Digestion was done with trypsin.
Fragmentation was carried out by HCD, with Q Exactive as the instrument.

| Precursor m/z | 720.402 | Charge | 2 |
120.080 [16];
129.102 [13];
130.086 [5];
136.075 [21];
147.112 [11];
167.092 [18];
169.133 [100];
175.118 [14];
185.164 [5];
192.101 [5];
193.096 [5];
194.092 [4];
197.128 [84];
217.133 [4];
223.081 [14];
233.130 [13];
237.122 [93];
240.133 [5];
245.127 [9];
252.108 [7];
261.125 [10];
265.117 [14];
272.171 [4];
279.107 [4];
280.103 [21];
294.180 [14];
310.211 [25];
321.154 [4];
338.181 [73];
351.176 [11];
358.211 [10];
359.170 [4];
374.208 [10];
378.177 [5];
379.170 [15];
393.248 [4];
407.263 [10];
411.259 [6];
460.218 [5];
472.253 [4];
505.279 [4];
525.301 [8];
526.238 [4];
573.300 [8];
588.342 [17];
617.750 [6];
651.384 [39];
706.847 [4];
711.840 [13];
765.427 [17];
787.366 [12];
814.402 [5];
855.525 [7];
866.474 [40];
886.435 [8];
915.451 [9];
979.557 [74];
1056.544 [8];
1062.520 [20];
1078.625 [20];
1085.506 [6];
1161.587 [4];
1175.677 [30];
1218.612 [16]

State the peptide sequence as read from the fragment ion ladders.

Precursor m/z 720.402, charge 2+, neutral mass 1438.789 Da.

Starting from water plus a proton (19.018), the y series reads from the C-terminus:
y1 147.112: +128.094 = K
y2 294.180: +147.068 = F
y3 407.263: +113.083 = L/I
y5 651.384: +244.121 = a gap (could be F + P, or L/I + M, in either order)
y6 765.427: +114.043 = N
y7 866.474: +101.047 = T
y8 979.557: +113.083 = L/I
y9 1078.625: +99.068 = V
y10 1175.677: +97.052 = P
Gap between the last y ion and the whole peptide (MH+): 264.12 = a gap (could be T + Y, in either order)

Putting the steps together: [gap 264.12]PVLTN[gap 244.121]LFK. This is not a full sequence. Each L may be isoleucine.

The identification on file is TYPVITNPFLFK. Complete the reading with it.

TY weighs 264.111, for the gap of 264.12.
PF weighs 244.121, for the gap of 244.121.
Peptide mass: 1438.786 Da (calculated).

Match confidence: 99%
Peak labels: 147.112 -> y1, 294.180 -> y2, 407.263 -> y3, 651.384 -> y5, 765.427 -> y6, 866.474 -> y7, 979.557 -> y8, 1078.625 -> y9, 1175.677 -> y10, 588.342 -> y10^2, 265.117 -> b2, 129.102 -> y1-H2O, 130.086 -> y1-NH3, 237.122 -> a2, 310.211 -> internal PVI, 358.211 -> internal PFL, 359.170 -> internal NPF, 411.259 -> internal PVIT, 460.218 -> internal TNPF, 472.253 -> internal NPFL, 505.279 -> internal PFLF, 525.301 -> internal PVITN, 120.080 -> F immonium, 136.075 -> Y immonium